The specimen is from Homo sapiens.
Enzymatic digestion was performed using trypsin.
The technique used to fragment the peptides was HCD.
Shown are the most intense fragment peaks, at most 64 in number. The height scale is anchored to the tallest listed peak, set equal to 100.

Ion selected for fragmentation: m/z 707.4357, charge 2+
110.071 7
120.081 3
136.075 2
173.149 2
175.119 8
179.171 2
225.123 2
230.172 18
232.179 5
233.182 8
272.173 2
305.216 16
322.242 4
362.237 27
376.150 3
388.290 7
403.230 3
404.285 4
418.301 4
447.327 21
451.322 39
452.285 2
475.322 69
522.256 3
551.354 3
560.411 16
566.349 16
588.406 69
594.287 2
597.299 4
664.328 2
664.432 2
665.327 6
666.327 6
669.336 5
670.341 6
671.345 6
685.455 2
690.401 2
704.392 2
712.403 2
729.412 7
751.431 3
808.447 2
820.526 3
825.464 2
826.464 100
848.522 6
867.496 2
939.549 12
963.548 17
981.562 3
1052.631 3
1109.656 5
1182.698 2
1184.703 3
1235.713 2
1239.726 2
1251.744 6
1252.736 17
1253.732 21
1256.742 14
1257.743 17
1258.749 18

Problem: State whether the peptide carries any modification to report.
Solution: Yes, as follows: a TMTpro tag on the N-terminus and a TMTpro tag on K7.

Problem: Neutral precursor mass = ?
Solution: Evaluating 2 × (m/z − 1.00728) gives 1412.857 Da.

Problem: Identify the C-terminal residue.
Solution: Lysine (K).

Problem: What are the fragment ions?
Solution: 451.322 y1, 566.349 y2, 729.412 y3, 826.464 y4, 939.549 y5, 1052.631 y6, 362.237 b1, 475.322 b2, 588.406 b3, 685.455 b4, 848.522 b5, 963.548 b6, 808.447 y4-H2O, 447.327 a2, 560.411 a3, 820.526 a5, 376.150 internal PYD, 136.075 Y immonium, 305.216 intact tag

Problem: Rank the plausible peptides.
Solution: (tmtpro)-GLLPYDK(tmtpro) - very strong, 99%

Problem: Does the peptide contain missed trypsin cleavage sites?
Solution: Missed cleavages: none.

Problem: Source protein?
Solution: Mediator of RNA polymerase II transcription subunit 23 (MED23, Q9ULK4), residues 254 to 260.

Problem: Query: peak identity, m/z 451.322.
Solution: At m/z 451.322: y1, corresponding to the last residue (K), charge 1+.